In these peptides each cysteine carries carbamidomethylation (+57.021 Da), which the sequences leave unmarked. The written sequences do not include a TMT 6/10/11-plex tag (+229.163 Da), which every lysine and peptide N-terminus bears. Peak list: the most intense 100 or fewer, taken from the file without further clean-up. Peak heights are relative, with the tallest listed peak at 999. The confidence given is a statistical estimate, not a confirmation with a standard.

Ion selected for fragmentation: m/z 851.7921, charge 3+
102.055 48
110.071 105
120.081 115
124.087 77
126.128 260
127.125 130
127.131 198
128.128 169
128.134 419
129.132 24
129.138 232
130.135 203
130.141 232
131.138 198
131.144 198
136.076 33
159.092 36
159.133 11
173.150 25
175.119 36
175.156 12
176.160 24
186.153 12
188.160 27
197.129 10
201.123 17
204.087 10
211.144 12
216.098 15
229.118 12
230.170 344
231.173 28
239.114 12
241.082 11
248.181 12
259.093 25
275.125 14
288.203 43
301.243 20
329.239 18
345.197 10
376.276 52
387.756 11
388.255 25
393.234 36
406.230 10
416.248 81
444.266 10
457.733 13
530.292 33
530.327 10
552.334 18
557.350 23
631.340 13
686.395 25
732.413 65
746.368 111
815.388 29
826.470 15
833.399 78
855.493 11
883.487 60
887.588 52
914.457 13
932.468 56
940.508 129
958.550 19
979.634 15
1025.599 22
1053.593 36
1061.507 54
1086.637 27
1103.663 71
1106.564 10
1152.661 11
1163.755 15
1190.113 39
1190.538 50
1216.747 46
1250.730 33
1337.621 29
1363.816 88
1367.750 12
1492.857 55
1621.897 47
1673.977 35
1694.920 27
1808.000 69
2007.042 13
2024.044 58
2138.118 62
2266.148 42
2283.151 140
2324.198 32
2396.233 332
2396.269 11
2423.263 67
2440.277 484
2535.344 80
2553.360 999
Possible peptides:
  WNTDSVEEFLSEKLERI	near certain
Modified residues: only the fixed ones
Theoretical neutral mass: 2552.3528 Da
Error: +0.6 ppm
Matched intensity: 67%
Bonds covered: 13 of 16
Protein match: Selenoprotein F (SELENOF, O60613)
Explained peaks: 2553.360 is parent; 128.134 is tag reporter; 230.170 is cleaved tag; 126.128 is tag reporter; 129.138 is tag reporter; 130.141 is tag reporter; 130.135 is tag reporter; 127.131 is tag reporter; 131.138 is tag reporter; 131.144 is tag reporter; 128.128 is tag reporter; 127.125 is tag reporter; 120.081 is immonium F; 746.368 is b4; 1363.816 is y9; 416.248 is b1; 833.399 is b5; 1103.663 is y7; 1808.000 is y13; 2138.118 is y16; 2024.044 is b13; 932.468 is b6; 1492.857 is y10; 1061.507 is b7; 887.588 is y5; 102.055 is immonium E; 1621.897 is y11; 1216.747 is y8; 288.203 is y2; 2266.148 is b15; 159.092 is immonium W; 530.292 is b2; 1337.621 is b9; 815.388 is b5-H2O; 231.173 is cleaved tag isotope; 1086.637 is y7-NH3; 388.255 is a1; 129.132 is tag reporter; 552.334 is y7++; 914.457 is b6-H2O; 631.340 is b3; 530.327 is y4

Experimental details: Organism of origin: Homo sapiens. Cleavage enzyme: trypsin. The mass spectrometer was Q Exactive HF-X. Note that fragments of known charge are reported as if singly charged.